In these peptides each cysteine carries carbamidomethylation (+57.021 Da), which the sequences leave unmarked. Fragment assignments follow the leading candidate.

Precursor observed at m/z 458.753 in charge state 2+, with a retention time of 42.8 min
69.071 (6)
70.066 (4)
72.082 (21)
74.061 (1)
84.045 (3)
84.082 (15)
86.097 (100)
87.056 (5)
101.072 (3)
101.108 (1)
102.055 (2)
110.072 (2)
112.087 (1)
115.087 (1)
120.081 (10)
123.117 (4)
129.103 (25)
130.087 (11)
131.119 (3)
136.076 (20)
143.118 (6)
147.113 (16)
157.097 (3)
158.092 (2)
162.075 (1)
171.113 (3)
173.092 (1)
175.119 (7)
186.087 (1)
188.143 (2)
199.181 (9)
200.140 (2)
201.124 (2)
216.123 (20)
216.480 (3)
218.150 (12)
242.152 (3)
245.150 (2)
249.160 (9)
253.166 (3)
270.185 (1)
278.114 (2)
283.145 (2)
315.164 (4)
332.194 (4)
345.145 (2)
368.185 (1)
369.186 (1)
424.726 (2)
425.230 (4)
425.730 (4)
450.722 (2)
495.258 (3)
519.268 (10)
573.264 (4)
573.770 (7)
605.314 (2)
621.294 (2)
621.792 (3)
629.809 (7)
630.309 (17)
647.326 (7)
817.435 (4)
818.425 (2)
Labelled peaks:
mz,ion
175.119,y1
519.268,y4
647.326,y5
817.435,y7
157.097,b2
270.185,b3
158.092,y1-NH3
630.309,y5-NH3
315.164,y5-H2O++
129.103,a2
143.118,int(GL-CO)
171.113,int(GL)
186.087,int(QG)
242.152,int(LQ)
72.082,Imm-V
74.061,Imm-T
84.045,Imm-Q-NH3
86.097,Imm-L/I
101.072,Imm-Q
112.087,Imm-R-NH3
Candidate: VGLQGTWR (confidence 0.95)
Theoretical neutral mass: 915.4926 Da | Matched intensity: 51% | Cleavages seen: 5 of 7 | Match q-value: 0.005 | Protein match: Mitochondrial carrier protein, putative (Esi_0023_0186, D8LJ20) | Location: 33-40 | Order not shown by the fragments: G5-W7

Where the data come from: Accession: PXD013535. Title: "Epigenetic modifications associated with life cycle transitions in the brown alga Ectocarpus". organism=Ectocarpus siliculosus. Sample details: strain: Ec32; material: histones from isolated nuclei; extract: acid-extracted histones, SDS-PAGE gel band, protease digest. Protease: trypsin. Spectra were acquired by HCD fragmentation; the instrument was Q Exactive HF-X.